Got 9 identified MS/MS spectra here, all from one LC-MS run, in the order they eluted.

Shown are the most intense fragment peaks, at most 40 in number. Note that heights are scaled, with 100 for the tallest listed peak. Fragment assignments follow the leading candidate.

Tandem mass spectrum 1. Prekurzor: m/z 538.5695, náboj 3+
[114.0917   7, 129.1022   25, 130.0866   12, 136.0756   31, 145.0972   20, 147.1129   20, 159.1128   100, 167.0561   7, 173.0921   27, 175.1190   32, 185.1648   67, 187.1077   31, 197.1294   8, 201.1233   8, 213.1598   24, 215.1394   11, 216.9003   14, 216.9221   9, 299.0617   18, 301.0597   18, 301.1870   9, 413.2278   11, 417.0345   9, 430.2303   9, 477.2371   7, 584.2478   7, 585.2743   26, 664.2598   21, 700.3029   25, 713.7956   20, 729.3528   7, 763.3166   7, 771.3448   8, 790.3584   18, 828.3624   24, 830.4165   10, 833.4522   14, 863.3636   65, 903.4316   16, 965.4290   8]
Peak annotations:
136.0756: imm Y
159.1128: a2
175.1190: y1
187.1077: b2
584.2478: y10²⁺
664.2598: y11²⁺
713.7956: y12²⁺
771.3448: y6
828.3624: y7
965.4290: y8
Top candidate: SVVC(+57.02)SDHGTC(+57.02)TAYR with an M+1 precursor
Estimated confidence: 99%

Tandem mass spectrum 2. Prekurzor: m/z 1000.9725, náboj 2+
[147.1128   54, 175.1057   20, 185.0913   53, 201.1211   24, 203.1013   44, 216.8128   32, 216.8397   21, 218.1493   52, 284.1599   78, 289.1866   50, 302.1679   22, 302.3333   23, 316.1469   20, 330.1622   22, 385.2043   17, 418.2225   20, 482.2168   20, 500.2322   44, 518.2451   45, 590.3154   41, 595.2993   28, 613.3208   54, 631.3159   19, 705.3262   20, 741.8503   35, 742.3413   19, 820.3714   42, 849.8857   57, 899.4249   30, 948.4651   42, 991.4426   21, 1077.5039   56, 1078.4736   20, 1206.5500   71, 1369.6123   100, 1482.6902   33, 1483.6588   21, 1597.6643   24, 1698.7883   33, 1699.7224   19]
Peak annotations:
147.1128: y1
175.1057: a2
185.0913: b2-H2O
201.1211: y2-NH3
203.1013: b2
218.1493: y2
284.1599: b3-H2O
289.1866: y3
302.1679: b3
385.2043: b4-H2O
418.2225: y4
500.2322: b5-H2O
518.2451: b5
590.3154: y6
613.3208: b6-H2O
741.8503: y13²⁺
820.3714: y8
849.8857: y15²⁺
899.4249: y16²⁺
948.4651: y9
1077.5039: y10
1206.5500: y11
1369.6123: y12
1482.6902: y13
1698.7883: y15
Top candidate: TTVTDLYEEKDDATEAAK with an M+1 precursor
Estimated confidence: 99%

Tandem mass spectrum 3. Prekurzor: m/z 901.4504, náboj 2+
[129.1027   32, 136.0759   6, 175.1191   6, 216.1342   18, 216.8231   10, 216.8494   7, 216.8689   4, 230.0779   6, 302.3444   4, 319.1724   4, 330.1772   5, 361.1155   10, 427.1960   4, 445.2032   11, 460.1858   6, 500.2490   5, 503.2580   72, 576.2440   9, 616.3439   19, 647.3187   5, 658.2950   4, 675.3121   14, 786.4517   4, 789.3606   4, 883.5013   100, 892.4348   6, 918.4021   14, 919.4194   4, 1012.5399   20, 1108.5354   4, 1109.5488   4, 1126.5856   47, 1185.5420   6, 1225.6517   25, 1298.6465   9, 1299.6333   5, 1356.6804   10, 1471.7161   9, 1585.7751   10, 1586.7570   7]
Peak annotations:
175.1191: y1
216.1342: b2
230.0779: int. ND
319.1724: y3
330.1772: b3
361.1155: int. NDM
427.1960: b4-H2O
445.2032: b4
460.1858: int. NDMV
503.2580: y5
576.2440: b5
616.3439: y6
647.3187: a6
658.2950: b6-NH3
675.3121: b6
786.4517: y8
789.3606: b7
883.5013: y9
892.4348: p-NH3²⁺
918.4021: b8
1012.5399: y10
1109.5488: y11-NH3
1126.5856: y11
1185.5420: b11
1225.6517: y12
1298.6465: b12
1356.6804: y13
1471.7161: y14
1585.7751: y15
Top candidate: SKNDMVNEPGLLPSSGR with an M+1 precursor
Estimated confidence: 99%

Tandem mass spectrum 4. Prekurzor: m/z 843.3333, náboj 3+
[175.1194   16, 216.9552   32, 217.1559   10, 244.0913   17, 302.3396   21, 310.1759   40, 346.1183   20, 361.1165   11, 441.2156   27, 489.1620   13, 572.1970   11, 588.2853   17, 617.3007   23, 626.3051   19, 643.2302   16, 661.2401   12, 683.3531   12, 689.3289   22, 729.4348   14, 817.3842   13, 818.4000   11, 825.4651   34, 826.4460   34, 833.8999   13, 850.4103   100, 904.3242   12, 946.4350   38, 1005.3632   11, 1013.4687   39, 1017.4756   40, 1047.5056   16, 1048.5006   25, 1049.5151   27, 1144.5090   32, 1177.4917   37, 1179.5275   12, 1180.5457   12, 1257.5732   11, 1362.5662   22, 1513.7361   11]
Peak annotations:
310.1759: y2
346.1183: int. C(+57.02)GQ
361.1165: int. C(+57.02)AE
441.2156: y3
489.1620: b6
572.1970: b7-H2O
588.2853: y4
643.2302: b8-H2O
661.2401: b8
689.3289: y5
817.3842: y6
904.3242: b10
946.4350: y7
1005.3632: b11
1017.4756: y8
1177.4917: y9
1362.5662: y11
Top candidate: DGSGGDTADQTC(+57.02)GQC(+57.02)AEQTFMYK with an M+1 precursor
Estimated confidence: 99%

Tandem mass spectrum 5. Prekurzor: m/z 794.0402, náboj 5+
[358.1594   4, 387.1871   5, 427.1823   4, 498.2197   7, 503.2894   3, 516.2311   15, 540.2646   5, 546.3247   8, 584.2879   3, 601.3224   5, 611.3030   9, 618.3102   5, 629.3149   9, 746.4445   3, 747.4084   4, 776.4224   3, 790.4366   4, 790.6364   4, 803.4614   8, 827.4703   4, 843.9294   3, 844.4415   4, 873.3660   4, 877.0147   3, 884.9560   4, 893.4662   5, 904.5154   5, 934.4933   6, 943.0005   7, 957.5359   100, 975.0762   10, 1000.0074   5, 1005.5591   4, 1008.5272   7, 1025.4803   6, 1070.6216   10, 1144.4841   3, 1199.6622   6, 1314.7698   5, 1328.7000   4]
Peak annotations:
503.2894: y10²⁺
546.3247: y5
746.4445: y7
803.4614: y8
827.4703: y16²⁺
843.9294: b15²⁺
877.0147: y17²⁺
884.9560: b16-NH3²⁺
893.4662: b16²⁺
904.5154: y9
934.4933: b17-NH3²⁺
943.0005: b17²⁺
975.0762: y19²⁺
1000.0074: b18-NH3²⁺
1005.5591: y10
1008.5272: b18²⁺
1314.7698: y13
Top candidate: QAKPEEIQQAIQHQGVVMPVVNPKPVITTGSIAEAKK with an M+2 precursor
Estimated confidence: 90%

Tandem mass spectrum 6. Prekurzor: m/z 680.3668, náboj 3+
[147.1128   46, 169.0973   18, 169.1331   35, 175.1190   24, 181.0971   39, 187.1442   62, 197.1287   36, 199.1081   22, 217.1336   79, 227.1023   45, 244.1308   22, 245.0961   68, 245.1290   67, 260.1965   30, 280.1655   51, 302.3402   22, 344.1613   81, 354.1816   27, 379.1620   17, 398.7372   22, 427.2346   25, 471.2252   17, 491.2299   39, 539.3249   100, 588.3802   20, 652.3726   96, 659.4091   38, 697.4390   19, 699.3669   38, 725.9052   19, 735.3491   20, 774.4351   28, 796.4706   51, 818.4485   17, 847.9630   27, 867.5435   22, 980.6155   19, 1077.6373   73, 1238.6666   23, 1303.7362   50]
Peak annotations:
147.1128: y1
169.0973: int. PA
169.1331: int. PV-CO
181.0971: b2-CH4SO
197.1287: int. PV
199.1081: int. PE-CO
217.1336: int. FP-CO
227.1023: int. PE
245.0961: b2
245.1290: int. FP
260.1965: y2
280.1655: b3-CH4SO
344.1613: b3
398.7372: y8²⁺
427.2346: b4-CH4SO
471.2252: int. PFPE
491.2299: b4
539.3249: y11²⁺
588.3802: y6
652.3726: y13²⁺
659.4091: y7
725.9052: y14²⁺
735.3491: b6
774.4351: y15²⁺
796.4706: y8
847.9630: y16²⁺
1077.6373: y11
1303.7362: y13
Top candidate: M(+15.99)PVFPFPEPAIHATGAVLK with an M+1 precursor
Estimated confidence: 99%

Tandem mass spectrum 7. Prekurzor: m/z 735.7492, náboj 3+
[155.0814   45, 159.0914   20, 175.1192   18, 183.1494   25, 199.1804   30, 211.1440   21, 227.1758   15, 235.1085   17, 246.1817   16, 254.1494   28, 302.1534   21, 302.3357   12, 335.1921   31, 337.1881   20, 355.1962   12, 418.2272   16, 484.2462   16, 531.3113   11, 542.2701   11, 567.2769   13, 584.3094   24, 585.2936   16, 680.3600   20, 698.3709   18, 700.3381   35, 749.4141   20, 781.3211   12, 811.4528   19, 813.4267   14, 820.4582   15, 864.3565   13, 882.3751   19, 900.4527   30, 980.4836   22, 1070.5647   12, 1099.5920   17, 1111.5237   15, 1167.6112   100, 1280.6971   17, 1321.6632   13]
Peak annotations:
175.1192: y1
199.1804: a2
227.1758: b2
254.1494: int. PGV
355.1962: int. PGVT
542.2701: y4
584.3094: y11²⁺
700.3381: y6
811.4528: b8
813.4267: y7
900.4527: y8
1070.5647: y10
1167.6112: y11
1280.6971: y12
Top candidate: LLPGVTETILPGLSLSAHTER with an M+1 precursor
Estimated confidence: 99%

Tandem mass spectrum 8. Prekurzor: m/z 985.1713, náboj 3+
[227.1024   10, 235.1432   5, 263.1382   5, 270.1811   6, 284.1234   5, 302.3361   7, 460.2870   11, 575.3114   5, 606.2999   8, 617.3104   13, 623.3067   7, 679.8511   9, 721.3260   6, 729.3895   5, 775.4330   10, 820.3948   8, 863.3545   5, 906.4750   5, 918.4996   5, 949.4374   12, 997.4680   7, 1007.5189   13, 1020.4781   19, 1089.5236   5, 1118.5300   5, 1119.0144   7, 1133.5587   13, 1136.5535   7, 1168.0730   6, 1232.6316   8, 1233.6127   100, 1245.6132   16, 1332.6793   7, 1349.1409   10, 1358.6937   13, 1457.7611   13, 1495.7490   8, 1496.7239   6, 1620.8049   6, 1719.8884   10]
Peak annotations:
227.1024: int. PE
235.1432: int. VY-CO
263.1382: int. VY
270.1811: b3
460.2870: y4
575.3114: y5
617.3104: y11²⁺
623.3067: b11²⁺
679.8511: b12²⁺
729.3895: b13²⁺
775.4330: y7
906.4750: y8
918.4996: b8
1007.5189: y9
1089.5236: b19²⁺
1136.5535: y10
1233.6127: y11
1245.6132: b11
1332.6793: y12
1358.6937: b12
1457.7611: b13
1495.7490: y13
1620.8049: b14
1719.8884: b15
Top candidate: GVLIDTRYPDDIVYVPETMSIDLATR with an M+1 precursor
Estimated confidence: 99%

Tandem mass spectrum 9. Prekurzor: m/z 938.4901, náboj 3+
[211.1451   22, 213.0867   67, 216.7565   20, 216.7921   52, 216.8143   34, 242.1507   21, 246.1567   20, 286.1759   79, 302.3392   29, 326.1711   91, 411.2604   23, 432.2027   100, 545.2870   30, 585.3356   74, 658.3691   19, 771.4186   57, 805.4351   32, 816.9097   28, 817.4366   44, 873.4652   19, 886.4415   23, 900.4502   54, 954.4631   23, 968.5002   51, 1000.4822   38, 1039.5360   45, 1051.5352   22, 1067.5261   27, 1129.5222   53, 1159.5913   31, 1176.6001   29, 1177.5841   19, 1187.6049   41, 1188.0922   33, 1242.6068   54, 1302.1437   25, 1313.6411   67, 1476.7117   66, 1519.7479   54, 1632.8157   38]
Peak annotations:
211.1451: b2
213.0867: int. PD
326.1711: b3
432.2027: y3
545.2870: y4
658.3691: y5
805.4351: y6
816.9097: y14²⁺
873.4652: y15²⁺
954.4631: b10
968.5002: y7
1039.5360: y8
1051.5352: y18²⁺
1067.5261: b11
1159.5913: y9-NH3
1176.6001: y9
1187.6049: y22²⁺
1519.7479: y13
1632.8157: y14
Top candidate: LPDLGSGANELIIGSAQHAYFLLPC(+57.02)R with an M+1 precursor
Estimated confidence: 99%

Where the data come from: Sample source (organism): Giardia duodenalis assemblage B. Sample conditions: strain: WBC6; material: trophozoites; genotype: wild type (untransfected); medium: modified TYI-S-33. Cleaved with trypsin. Tandem mass spectra were obtained on Q Exactive HF by means of HCD fragmentation.